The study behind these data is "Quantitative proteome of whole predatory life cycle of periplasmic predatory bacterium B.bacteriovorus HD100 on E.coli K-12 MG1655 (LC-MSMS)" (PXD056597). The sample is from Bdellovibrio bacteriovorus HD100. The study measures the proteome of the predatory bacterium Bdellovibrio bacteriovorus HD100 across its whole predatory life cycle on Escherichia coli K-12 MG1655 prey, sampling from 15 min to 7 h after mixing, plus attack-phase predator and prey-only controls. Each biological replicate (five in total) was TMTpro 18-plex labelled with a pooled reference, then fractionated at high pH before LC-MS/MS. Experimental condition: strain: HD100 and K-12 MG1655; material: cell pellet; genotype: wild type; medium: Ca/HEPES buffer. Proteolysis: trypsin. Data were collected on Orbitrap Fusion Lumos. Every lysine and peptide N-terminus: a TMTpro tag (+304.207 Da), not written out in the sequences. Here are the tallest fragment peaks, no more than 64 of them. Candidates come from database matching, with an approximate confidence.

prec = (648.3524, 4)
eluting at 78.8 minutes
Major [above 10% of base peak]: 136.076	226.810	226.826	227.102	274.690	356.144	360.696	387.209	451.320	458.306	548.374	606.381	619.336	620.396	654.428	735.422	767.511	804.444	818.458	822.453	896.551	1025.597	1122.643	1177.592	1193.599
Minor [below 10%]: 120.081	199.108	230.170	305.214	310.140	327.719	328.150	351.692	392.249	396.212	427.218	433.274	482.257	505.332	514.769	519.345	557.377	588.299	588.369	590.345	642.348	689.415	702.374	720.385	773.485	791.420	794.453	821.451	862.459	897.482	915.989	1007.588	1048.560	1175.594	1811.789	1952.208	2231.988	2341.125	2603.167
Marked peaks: 120.081 [imm(F)], 136.076 [imm(Y)], 274.690 [y2++], 305.214 [cleaved tag], 310.140 [TEP-H2O internal], 328.150 [TEP internal], 427.218 [PTEV internal], 433.274 [b1], 451.320 [y1], 548.374 [y2], 619.336 [b3], 702.374 [b4-H2O], 720.385 [b4], 791.420 [b5], 862.459 [b6], 1175.594 [b9-H2O], 1193.599 [b9]
Best hit: QADTAATTEPTEVFYLPK
How sure: 0.90
Next best: none close
Mods: only the fixed ones
Elemental formula: C105[13C]14H186N22[15N]4O37
Share of listed intensity explained: 26%
Backbone bonds with an ion: 8 of 17
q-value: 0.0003
Source protein: Transcription regulator containing cAMP-binding domain (Bd2591, Q6MK23)
Residues: 90-107
Precursor neutral mass: 2589.380 Da
Further peaks fit a co-eluting peptide: SLTESPEEIPVALVR, 3+, precursor 648.70. Ions: 458.306 [y4], 505.332 [b2], 557.377 [y5], 606.381 [b3], 654.428 [y6], 735.422 [b4], 767.511 [y7], 822.453 [b5], 896.551 [y8], 1025.597 [y9], 1177.592 [b8]